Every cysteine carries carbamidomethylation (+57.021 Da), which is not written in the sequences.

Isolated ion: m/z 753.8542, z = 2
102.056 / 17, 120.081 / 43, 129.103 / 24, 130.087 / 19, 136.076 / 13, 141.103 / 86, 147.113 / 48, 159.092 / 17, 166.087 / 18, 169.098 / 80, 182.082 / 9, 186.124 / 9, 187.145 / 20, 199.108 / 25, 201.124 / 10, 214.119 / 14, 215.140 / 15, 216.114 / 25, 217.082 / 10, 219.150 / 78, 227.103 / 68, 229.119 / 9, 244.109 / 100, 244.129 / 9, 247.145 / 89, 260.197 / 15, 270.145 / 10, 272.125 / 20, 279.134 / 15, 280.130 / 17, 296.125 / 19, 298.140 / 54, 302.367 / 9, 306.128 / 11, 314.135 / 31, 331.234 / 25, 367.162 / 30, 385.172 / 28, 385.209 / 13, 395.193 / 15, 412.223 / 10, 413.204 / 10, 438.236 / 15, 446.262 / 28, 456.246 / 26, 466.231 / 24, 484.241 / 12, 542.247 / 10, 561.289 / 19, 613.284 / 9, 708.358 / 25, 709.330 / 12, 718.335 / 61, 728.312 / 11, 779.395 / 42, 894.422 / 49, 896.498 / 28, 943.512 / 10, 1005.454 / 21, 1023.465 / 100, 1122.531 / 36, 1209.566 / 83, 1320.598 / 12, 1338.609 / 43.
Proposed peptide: APESVQ(+0.98)DAFDDAIK 99%
Modifications: deamidation on Q6
Monoisotopic mass: 1505.6886 Da
Precursor mass error: +3.5 ppm
Share of listed intensity explained: 70%
From protein: Protein HflK (hflK, A0A378K252)
Position in protein: 220-233
Precursor neutral mass: 1505.694 Da
Stretches of unproven order: none
What each peak is:
102.056 / 17 <imm. E>, 120.081 / 43 <imm. F>, 129.103 / 24 <y1-H2O>, 130.087 / 19 <y1-NH3>, 136.076 / 13 <n/a>, 141.103 / 86 <a2>, 147.113 / 48 <y1>, 159.092 / 17 <n/a>, 166.087 / 18 <n/a>, 169.098 / 80 <b2>, 182.082 / 9 <n/a>, 186.124 / 9 <n/a>, 187.145 / 20 <n/a>, 199.108 / 25 <internal PE-CO>, 201.124 / 10 <internal VQ(+0.98)-CO>, 214.119 / 14 <n/a>, 215.140 / 15 <n/a>, 216.114 / 25 <n/a>, 217.082 / 10 <internal ES>, 219.150 / 78 <n/a>, 227.103 / 68 <internal PE>, 229.119 / 9 <internal VQ(+0.98)>, 244.109 / 100 <n/a>, 244.129 / 9 <n/a>, 247.145 / 89 <n/a>, 260.197 / 15 <y2>, 270.145 / 10 <a3>, 272.125 / 20 <n/a>, 279.134 / 15 <n/a>, 280.130 / 17 <b3-H2O>, 296.125 / 19 <internal PES-H2O>, 298.140 / 54 <b3>, 302.367 / 9 <n/a>, 306.128 / 11 <n/a>, 314.135 / 31 <internal PES>, 331.234 / 25 <y3>, 367.162 / 30 <b4-H2O>, 385.172 / 28 <b4>, 385.209 / 13 <n/a>, 395.193 / 15 <n/a>, 412.223 / 10 <n/a>, 413.204 / 10 <internal PESV>, 438.236 / 15 <n/a>, 446.262 / 28 <y4>, 456.246 / 26 <a5>, 466.231 / 24 <b5-H2O>, 484.241 / 12 <b5>, 542.247 / 10 <internal PESVQ(+0.98)>, 561.289 / 19 <y5>, 613.284 / 9 <b6>, 708.358 / 25 <y6>, 709.330 / 12 <y13-H2O++>, 718.335 / 61 <y13++>, 728.312 / 11 <b7>, 779.395 / 42 <y7>, 894.422 / 49 <y8>, 896.498 / 28 <n/a>, 943.512 / 10 <n/a>, 1005.454 / 21 <y9-H2O>, 1023.465 / 100 <y9>, 1122.531 / 36 <y10>, 1209.566 / 83 <y11>, 1320.598 / 12 <y12-H2O>, 1338.609 / 43 <y12>.

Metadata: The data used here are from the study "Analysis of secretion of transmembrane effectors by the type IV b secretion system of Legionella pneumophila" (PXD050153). The sample derives from Legionella pneumophila. Proteolytic enzyme: trypsin. Fragmentation by HCD; spectra measured on Q Exactive.